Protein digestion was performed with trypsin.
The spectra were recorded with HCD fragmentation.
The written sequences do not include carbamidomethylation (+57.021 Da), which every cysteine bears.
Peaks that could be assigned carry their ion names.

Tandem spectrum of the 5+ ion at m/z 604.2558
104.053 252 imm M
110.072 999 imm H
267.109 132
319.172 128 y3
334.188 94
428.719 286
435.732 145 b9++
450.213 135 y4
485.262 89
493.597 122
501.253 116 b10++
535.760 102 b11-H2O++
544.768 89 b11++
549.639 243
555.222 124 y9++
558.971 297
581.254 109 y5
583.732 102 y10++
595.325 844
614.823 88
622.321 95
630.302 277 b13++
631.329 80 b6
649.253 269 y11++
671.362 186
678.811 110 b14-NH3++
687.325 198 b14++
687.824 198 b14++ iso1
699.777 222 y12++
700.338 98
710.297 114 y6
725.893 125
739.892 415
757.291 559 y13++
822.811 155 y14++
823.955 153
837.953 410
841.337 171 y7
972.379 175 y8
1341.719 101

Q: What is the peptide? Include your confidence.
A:
1. AALTHHPAAMSNGNMN(+0.98)TMGHMMEMMGSR - high

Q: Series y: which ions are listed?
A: y3, y4, y5, y6, y7, y8, y9, y10, y11, y12, y13 and y14.

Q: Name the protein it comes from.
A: Cyclic AMP-responsive element-binding protein 5 (CREB5, Q02930), residues 238 to 265.

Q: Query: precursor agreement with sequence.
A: theoretical_mz=604.2545; error=+2.1 ppm.

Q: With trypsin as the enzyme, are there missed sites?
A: No missed cleavages.